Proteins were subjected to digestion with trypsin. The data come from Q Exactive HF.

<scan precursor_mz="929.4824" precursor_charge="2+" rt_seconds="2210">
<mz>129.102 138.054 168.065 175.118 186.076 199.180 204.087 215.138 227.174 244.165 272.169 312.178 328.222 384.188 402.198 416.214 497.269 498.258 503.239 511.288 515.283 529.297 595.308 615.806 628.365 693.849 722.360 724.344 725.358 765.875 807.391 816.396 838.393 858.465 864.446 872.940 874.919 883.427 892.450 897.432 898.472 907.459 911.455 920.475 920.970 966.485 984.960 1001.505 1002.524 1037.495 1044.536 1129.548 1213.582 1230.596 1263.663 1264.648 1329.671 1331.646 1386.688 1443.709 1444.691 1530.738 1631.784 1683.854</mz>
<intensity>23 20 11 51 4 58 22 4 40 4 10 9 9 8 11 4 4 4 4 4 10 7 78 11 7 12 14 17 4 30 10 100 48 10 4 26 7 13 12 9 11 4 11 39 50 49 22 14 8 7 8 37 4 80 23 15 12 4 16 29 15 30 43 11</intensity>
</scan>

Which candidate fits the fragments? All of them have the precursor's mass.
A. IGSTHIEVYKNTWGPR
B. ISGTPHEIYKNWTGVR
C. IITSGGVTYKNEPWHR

C
Compare the matched b and y ions: 5 for A, 4 for B and 26 for C.

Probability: 99%
Peak assignments: y1 = 175.118 | a2 = 199.180 | int IT = 215.138 | b2 = 227.174 | y2 = 312.178 | b3 = 328.222 | y3 = 498.258 | b6-H2O = 511.288 | b6 = 529.297 | y4 = 595.308 | y9^2 = 615.806 | b7 = 628.365 | y11^2 = 693.849 | y12^2 = 722.360 | y5 = 724.344 | y13^2 = 765.875 | y14-H2O^2 = 807.391 | y14^2 = 816.396 | y6 = 838.393 | y15^2 = 872.940 | precursor-H2O^2 = 920.475 | precursor-NH3^2 = 920.970 | y7 = 966.485 | y8 = 1129.548 | y9-NH3 = 1213.582 | y9 = 1230.596 | b12 = 1263.663 | y10 = 1329.671 | y11 = 1386.688 | y12 = 1443.709 | y13 = 1530.738 | y14 = 1631.784 | b15 = 1683.854